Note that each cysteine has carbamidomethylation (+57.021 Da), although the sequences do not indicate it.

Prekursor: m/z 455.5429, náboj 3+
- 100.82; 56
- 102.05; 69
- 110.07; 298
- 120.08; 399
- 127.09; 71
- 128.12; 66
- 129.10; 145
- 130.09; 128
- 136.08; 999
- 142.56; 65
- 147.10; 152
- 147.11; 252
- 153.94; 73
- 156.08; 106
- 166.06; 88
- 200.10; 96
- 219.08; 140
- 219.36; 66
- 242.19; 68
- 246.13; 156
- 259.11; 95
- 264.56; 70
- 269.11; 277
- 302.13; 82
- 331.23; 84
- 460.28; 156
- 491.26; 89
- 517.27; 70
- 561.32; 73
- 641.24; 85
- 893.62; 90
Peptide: MHEQDYTEALK
Posterior probability: 0.99
Next best: none
Modifications: none | Molecular formula: C58H89N15O21S | Error: -0.7 ppm | Intensity explained: 56% | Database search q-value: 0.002 | Species: Oryza sativa | Cleavage: one end was not made by the enzyme | Order not fixed by the main ion series: M1-H2, E3-Y6, A9-L10
Peak labels: 136.08 is immonium Y | 110.07 is immonium H | 269.11 is b2 | 147.11 is y1 | 460.28 is y4 | 129.10 is y1-H2O | 130.09 is y1-NH3 | 331.23 is y3 | 302.13 is int(TEA) | 561.32 is y5 | 102.05 is immonium E | 242.19 is y2-H2O

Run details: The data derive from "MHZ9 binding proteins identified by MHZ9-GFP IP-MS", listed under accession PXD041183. The sample is from Oryza sativa. Seedlings treated with ethylene, proteins extracted in NP-40 IP buffer, GFP-Trap bead immunoprecipitation, elution in SDS loading buffer; LC-MS/MS on a Q Exactive. Recorded for this sample: material: etiolated seedlings; treatment: ethylene; dose: 10 μL/L; time: 8 h ethylene, 2-day-old seedlings; extract: GFP-Trap immunoprecipitation. Digestion protease: trypsin. MS/MS acquired on Q Exactive.